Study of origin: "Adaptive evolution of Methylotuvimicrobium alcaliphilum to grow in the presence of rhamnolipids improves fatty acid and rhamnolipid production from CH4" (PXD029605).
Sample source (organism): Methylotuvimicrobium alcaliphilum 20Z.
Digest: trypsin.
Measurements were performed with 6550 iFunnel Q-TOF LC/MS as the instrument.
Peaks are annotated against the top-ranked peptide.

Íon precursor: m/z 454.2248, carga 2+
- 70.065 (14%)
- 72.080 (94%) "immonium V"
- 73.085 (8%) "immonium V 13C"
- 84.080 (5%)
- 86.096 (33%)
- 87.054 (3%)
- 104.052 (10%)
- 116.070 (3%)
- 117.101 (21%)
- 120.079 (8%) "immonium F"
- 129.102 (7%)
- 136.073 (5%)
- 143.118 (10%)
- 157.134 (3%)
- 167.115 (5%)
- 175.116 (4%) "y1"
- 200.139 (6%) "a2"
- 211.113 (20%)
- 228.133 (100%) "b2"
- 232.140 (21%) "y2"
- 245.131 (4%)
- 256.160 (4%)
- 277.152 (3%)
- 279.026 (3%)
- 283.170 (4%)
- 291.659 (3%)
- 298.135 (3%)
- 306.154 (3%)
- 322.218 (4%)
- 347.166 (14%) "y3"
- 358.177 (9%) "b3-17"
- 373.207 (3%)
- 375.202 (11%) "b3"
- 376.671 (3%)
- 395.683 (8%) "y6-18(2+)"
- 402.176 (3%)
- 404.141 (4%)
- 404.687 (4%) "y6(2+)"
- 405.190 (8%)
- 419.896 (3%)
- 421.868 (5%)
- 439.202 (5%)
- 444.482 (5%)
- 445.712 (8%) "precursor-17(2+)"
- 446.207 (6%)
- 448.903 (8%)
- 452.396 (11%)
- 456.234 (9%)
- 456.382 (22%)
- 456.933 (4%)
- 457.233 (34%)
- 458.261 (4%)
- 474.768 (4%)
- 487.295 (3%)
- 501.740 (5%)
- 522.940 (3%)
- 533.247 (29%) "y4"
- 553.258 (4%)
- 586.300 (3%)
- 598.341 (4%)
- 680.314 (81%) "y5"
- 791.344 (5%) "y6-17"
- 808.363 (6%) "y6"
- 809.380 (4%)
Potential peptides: {"VQFWDGR": "99%"}
Calculated monoisotopic mass: 906.4348 Da | Bonds covered: 6 of 6 | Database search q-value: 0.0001 | From protein: Methylamine utilization protein MauG (MEALZ_2671, G4SY49) | Location: 103-109 | Observed mass: 906.435 Da | Residues the ladder does not order: none